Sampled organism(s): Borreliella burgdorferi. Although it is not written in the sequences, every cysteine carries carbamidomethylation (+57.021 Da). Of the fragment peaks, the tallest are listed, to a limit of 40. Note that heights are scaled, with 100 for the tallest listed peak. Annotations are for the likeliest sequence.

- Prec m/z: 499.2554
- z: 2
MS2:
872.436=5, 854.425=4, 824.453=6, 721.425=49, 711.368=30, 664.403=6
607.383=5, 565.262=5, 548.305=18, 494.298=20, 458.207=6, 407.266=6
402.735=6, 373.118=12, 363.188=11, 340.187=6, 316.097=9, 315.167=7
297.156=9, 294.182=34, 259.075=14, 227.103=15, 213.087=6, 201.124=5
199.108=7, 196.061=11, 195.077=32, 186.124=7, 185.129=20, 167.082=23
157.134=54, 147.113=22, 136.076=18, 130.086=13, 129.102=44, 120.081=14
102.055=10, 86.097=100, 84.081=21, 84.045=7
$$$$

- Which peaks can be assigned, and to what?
  84.05 imm(E-18); 84.08 imm(K-17); 86.10 imm(L/I); 102.06 a1; 120.08 imm(F); 129.10 y1-18; 130.09 y1-17; 147.11 y1; 201.12 int. IS; 213.09 b2-64; 259.08 b2-18; 294.18 y2; 315.17 int. GGIS; 316.10 b3-18; 373.12 b4-18; 407.27 y3; 494.30 y4; 607.38 y5; 664.40 y6; 721.43 y7

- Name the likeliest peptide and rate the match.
  #1 EM[+15.9949]GGISIFK (0.99)

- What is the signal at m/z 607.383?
  Peak m/z 607.383 -> y5: the last 5 residues (ISIFK), charge 1+.

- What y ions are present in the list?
  y1, y2, y3, y4, y5, y6 and y7.